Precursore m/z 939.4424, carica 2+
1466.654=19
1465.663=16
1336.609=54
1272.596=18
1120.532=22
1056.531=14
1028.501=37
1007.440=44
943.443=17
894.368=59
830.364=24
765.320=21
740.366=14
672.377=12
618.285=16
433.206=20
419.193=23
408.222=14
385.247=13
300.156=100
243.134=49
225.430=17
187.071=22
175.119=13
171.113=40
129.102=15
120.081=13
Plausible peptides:
1) LGELESELIEM[Oxidation]NANGDK (almost certain)
Mods: oxidation on M11 | Elemental formula: C77H128N20O32S | Error: -1.2 ppm | Explained intensity: 74% | Backbone bonds with an ion: 10 of 16 | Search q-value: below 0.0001 | Protein's organism: Solanum lycopersicum | Residues whose order the peaks leave open: L1-G2, S6-E7, N12-A13, N14-K17
What each peak is: y1-H2O (129.102), b2 (171.113), internal GE (187.071), internal EL (243.134), b3 (300.156), y4 (433.206), y6 (618.285), y7 (765.320), y8-CH4SO (830.364), y8 (894.368), y9 (1007.440), y10-CH4SO (1056.531), y10 (1120.532), y12 (1336.609), y13 (1465.663), y13 13C (1466.654)

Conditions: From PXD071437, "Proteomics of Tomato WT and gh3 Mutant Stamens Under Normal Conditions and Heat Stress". In terms of species, the sample is from Solanum lycopersicum. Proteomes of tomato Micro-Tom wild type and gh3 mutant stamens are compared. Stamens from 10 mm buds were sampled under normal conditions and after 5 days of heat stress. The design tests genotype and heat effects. The sample: strain: Micro-Tom; material: stamens from 10 mm floral buds. Proteolysis: trypsin. MS instrument: Q Exactive.